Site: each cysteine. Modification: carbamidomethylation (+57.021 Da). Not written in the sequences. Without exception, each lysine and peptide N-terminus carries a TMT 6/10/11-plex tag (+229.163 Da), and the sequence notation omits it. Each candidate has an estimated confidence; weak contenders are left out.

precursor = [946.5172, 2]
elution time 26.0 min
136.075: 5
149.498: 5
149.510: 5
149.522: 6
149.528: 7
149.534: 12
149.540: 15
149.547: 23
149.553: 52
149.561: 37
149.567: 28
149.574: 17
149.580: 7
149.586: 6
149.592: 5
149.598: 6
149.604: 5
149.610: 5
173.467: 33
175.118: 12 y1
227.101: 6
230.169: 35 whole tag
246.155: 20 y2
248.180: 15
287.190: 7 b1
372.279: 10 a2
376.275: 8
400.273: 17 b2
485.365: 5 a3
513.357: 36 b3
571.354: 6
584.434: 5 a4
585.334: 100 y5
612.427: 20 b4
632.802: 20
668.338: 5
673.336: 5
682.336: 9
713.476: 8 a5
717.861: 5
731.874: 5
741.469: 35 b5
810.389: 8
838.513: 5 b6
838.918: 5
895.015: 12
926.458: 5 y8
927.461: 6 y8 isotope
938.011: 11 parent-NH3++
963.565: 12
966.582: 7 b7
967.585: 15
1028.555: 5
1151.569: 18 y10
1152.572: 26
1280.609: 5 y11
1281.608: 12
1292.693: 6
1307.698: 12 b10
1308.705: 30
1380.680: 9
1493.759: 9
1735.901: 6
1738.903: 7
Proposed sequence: GLLVEPQPEDPLEAR
How sure: 99%
Elemental formula: C81[13C]4H139N20[15N]O27; Theoretical neutral mass: 1891.0254 Da; Explained intensity: 42%; From protein: Histone transcription regulator 3 homolog (CTHT_0035880, G0S723); Species: Chaetomium thermophilum; Neutral mass: 1891.020 Da; Order not fixed by the main ion series: P8-D10, P11-E13

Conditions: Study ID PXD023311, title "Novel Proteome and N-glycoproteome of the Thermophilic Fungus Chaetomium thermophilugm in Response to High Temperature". Sample origin: Thermochaetoides thermophila. Experimental condition: strain: CGMCC 3.17990; material: mycelium; medium: CCM medium; time: 3 days growth; temperature: 30, 50 and 55 °C mixed in one TMT set; fraction: 3. The sample was digested using trypsin. Acquisition details: instrument Q Exactive Plus, fragmentation HCD.